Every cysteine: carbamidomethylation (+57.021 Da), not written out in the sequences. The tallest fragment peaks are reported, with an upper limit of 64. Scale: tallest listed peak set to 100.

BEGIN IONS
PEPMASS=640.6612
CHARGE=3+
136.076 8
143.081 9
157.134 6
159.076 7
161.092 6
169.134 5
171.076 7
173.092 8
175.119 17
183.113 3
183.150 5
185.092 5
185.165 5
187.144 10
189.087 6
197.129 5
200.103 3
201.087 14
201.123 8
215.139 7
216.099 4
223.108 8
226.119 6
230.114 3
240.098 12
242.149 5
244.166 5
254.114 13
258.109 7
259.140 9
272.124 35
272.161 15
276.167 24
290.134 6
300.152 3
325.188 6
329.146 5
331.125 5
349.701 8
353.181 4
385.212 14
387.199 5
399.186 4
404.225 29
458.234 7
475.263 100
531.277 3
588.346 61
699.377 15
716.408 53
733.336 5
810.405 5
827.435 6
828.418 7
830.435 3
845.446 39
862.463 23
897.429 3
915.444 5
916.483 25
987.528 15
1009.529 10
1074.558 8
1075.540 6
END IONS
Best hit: STTLQSDLSAAEQLAQTR (99%)
PTMs: none
Chemical formula: C78H134N24O32
Intensity explained: 83%
Residues whose order the peaks leave open: S1-T2, L4-Q5, S6-D7
Peak annotations: 475.26 (y4) | 588.35 (y5) | 716.41 (y6) | 845.45 (y7) | 272.12 (b3-H2O) | 404.23 (y3) | 916.48 (y8) | 276.17 (y2) | 175.12 (y1) | 272.16 (internal LSA) | 699.38 (y6-NH3) | 987.53 (y9) | 201.09 (internal AE) | 385.21 (b4-H2O) | 240.10 (internal EQ-H2O) | 187.14 (internal TL-CO) | 259.14 (y2-NH3) | 143.08 (internal AA) | 1074.56 (y10) | 201.12 (internal LS) | 349.70 (y6-H2O++) | 173.09 (internal AE-CO) | 458.23 (y4-NH3) | 258.11 (internal EQ) | 171.08 (b2-H2O) | 159.08 (internal SA) | 828.42 (b8-H2O) | 215.14 (internal TL) | 290.13 (b3) | 161.09 (a2) | 189.09 (b2) | 827.44 (y7-H2O) | 915.44 (b9-H2O) | 733.34 (b7) | 197.13 (internal TL-H2O) | 387.20 (y3-NH3) | 329.15 (internal AEQ) | 331.13 (internal QSD) | 242.15 (internal LQ) | 216.10 (internal QS) | 531.28 (b5) | 230.11 (internal QT) | 183.11 (internal LS-H2O) | 200.10 (internal AQ)

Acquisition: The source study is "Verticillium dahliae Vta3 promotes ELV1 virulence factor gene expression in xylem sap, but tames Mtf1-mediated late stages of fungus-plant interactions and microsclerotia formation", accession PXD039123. Source organism: Verticillium dahliae JR2. Experimental condition: strain: JR2; material: mycelium; medium: potato dextrose medium; time: 5 days growth; extract: GFP-Trap pull-down eluate. Enzyme used for proteolysis: trypsin. Measurements were performed with Q Exactive HF as the instrument. Peaks come from MaxQuant's processed lists, in which most multiply charged fragments are given as 1+.